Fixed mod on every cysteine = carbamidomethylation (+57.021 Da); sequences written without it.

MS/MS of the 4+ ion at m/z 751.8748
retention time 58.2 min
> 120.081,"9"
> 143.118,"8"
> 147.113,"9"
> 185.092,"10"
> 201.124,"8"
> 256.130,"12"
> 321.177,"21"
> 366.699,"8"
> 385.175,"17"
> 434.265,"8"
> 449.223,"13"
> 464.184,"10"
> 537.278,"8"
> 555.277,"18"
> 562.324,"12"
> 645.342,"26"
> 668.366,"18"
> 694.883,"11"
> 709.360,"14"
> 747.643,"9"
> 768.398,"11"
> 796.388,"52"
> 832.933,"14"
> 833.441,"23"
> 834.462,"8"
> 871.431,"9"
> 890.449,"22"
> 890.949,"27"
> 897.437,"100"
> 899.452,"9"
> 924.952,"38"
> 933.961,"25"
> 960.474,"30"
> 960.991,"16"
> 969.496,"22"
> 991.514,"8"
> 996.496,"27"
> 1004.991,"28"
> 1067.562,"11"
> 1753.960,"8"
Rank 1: PSAEGLLLEELHVFEDSAAVTSM(ox)QISSK (0.99)
Mods: oxidation on M23
Chemical formula: C130H210N32O47S
Monoisotopic mass: 3003.4747 Da
Cleavages seen: 20 of 27
Source protein: Semaphorin-3B (SEMA3B, Q13214)
Position in protein: 469-496
Taxon: Homo sapiens
Stretches of unproven order: P1-S2, G5-L6, L8-H12
Peak annotations:
ion	m/z
y1	147.113
y3	321.177
y4	434.265
y5	562.324
y6	709.360
y7	796.388
y8	897.437
y8^2+	449.223
y9	996.496
b2	185.092
b3	256.130
b4	385.175
b6	555.277
b7	668.366
b12^2+	645.342
b13^2+	694.883
b14^2+	768.398
b15^2+	832.933
b16^2+	890.449
b17^2+	933.961
b18^2+	969.496
b19^2+	1004.991
y8-CH4SO	833.441
b17-H2O^2+	924.952
b18-H2O^2+	960.474
int. VT	201.124
int. TSM(ox)Q	464.184
imm(F)	120.081
b16^2+ 13C	890.949

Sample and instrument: The sample was taken from Homo sapiens. Proteolysis was carried out with trypsin. Fragmentation method: HCD.